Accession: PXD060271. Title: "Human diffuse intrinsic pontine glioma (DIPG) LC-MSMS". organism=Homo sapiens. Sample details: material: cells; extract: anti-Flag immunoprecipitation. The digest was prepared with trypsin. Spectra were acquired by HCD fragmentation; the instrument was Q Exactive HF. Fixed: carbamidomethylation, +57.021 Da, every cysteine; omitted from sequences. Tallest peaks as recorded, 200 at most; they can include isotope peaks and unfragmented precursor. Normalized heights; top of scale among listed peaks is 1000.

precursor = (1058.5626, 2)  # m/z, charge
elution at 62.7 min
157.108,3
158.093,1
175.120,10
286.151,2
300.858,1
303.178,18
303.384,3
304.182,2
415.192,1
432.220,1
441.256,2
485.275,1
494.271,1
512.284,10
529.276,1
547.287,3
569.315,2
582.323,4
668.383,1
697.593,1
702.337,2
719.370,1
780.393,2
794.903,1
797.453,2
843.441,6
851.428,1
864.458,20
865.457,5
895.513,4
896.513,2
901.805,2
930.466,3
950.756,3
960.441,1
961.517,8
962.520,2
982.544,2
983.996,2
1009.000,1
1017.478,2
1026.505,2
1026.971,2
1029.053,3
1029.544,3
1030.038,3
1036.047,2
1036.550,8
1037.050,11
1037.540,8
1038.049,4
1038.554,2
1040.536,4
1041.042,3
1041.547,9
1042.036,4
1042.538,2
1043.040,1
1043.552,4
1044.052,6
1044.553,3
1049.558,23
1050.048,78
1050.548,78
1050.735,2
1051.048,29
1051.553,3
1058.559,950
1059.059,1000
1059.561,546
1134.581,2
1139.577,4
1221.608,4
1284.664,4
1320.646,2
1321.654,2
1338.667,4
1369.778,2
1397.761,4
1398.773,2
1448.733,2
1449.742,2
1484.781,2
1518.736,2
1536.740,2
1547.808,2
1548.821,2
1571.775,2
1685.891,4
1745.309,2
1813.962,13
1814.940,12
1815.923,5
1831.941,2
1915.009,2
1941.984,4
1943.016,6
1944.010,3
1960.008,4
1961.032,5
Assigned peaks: 175.120: y1 +R, 303.178: y3 +GA, 432.220: y4 +E, 719.370: y7 +SSL, 1134.581: y11, 1221.608: y12 +S, 1448.733: y14 +QV, 1547.808: y15 +V, 1831.941: y18 +GVQ, 1960.008: y19 +Q, 441.256: b4, 569.315: b5 +Q, 668.383: b6 +V, 895.513: b8 +QV, 982.544: b9 +S, 1284.664: b12 +TSN, 1397.761: b13 +I, 1484.781: b14 +S, 1813.962: b17 +SLE, 1941.984: b19 +GA, 157.108: y1-18, 158.093: y1-17, 286.151: y3-17, 415.192: y4-17, 702.337: y7-17, 1814.940: y18-17, 1049.558: precursor-18^2, 1050.048: precursor-17^2, 1058.559: precursor^2, 304.182: y3 iso1, 896.513: b8 iso1, 1050.548: precursor-17^2 iso1, 1051.048: precursor-17^2 iso2, 1051.553: precursor-17^2 iso3, 1059.059: precursor^2 iso1, 1059.561: precursor^2 iso2, 1398.773: b13 iso1, 1449.742: y14 iso1, 1548.821: y15 iso1
Possible peptides:
1. RQGVQVQVSTSNISSLEGAR, probability 99%
PTMs: none; Calculated mass: 2115.1032 Da; Share of listed intensity explained: 93%; Bond coverage: 13 of 19; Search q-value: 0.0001; From protein: Fatty acid synthase (FASN, P49327); Location: 1934-1953; Observed mass: 2115.111 Da; Order taken from the database: G3-V4, Q7-V8, T10-N12, S15-L16, G18-A19